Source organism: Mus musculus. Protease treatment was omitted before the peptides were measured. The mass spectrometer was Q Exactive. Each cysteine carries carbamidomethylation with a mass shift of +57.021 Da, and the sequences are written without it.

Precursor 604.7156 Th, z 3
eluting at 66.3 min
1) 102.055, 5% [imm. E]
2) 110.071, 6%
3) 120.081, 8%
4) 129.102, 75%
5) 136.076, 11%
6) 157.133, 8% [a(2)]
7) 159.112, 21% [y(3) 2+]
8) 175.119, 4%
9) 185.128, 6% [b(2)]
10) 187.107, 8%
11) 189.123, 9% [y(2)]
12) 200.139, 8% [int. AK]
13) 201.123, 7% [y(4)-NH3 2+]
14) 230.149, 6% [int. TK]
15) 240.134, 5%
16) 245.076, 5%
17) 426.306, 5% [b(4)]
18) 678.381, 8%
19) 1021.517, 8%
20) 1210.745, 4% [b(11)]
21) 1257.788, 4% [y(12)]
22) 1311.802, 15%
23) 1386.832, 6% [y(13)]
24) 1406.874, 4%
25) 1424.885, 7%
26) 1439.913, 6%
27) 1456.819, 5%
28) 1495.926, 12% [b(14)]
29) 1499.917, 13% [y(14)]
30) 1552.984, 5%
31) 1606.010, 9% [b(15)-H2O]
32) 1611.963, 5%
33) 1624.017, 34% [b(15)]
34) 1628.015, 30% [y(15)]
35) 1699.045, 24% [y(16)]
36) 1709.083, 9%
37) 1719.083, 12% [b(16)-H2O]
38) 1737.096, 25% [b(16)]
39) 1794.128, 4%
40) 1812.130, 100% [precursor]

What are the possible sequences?
  IAKLEKAKAKELATKLG | 99%

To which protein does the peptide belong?
Large ribosomal subunit protein eL8 (Rpl7a, P12970), residues 250 to 266.

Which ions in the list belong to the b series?
b2, b4, b11, b14, b15 and b16.